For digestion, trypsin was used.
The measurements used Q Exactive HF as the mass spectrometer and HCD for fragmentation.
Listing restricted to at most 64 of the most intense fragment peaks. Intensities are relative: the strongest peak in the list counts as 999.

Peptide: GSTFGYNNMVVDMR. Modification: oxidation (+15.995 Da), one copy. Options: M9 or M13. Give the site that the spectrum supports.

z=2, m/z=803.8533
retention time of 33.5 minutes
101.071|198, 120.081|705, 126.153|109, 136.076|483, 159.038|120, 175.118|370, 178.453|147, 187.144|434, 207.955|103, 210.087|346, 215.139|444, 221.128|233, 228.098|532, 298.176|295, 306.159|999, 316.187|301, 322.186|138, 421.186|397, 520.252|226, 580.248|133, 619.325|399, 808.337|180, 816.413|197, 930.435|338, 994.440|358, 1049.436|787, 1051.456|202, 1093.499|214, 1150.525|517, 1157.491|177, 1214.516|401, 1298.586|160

The modification is located at M9, i.e. GSTFGYNNM[+15.9949]VVDMR. The modification must be on M9, not on M13, to fit y2 at 306.159, y3 at 421.186 and y5 at 619.325.

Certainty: 99%
Ions assigned: [(120.081, "immonium F"), (136.076, "immonium Y"), (175.118, "y1"), (228.098, "b3-H2O"), (306.159, "y2"), (421.186, "y3"), (520.252, "y4"), (619.325, "y5"), (994.440, "y8"), (1093.499, "y9-CH4SO"), (1150.525, "y10-CH4SO"), (1157.491, "y9"), (1214.516, "y10")]